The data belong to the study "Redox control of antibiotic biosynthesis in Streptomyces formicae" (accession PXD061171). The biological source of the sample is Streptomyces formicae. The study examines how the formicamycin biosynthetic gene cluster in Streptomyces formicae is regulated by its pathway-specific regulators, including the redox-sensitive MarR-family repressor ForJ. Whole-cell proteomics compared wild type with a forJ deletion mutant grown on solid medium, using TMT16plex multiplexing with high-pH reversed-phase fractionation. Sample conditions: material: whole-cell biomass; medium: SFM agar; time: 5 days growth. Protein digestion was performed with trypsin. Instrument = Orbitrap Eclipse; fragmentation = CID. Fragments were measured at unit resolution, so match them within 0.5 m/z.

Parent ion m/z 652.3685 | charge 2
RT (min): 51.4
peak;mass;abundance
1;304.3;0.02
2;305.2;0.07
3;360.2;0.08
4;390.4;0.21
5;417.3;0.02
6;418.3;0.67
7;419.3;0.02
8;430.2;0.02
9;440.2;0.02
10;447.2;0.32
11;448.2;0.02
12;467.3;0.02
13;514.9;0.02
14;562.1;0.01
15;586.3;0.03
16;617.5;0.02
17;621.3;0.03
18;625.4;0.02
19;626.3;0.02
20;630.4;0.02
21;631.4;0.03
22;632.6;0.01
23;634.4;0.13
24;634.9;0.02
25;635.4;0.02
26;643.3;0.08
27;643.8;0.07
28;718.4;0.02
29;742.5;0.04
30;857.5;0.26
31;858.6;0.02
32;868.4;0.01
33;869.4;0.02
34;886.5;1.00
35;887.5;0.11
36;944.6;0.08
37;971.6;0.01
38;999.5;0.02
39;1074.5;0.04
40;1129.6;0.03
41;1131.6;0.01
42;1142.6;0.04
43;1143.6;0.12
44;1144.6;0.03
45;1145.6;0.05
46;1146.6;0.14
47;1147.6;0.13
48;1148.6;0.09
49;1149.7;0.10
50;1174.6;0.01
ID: (tmtpro)-IPAGVDNGTR - firm
Elemental formula: C49[13C]7H95N15[15N]2O18
Calculated mass: 1302.7217 Da
Cleavages seen: 6 of 9
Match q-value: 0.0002
Taxon: Streptomyces formicae
Assigned peaks:
y(9): 886.5
b(1): 418.3
y(4): 447.2
b(6): 857.5
a(1): 390.4
y(9) 13C: 887.5
b(5): 742.5
b(9): 1129.6
b(3): 586.3
y(4) 13C: 448.2
y(9)-NH3: 869.4
b(6) 13C: 858.6
y(4)-NH3: 430.2
y(7): 718.4
b(1) 13C: 419.3
b(4)-H2O: 625.4
b(7): 971.6
y(9)-H2O: 868.4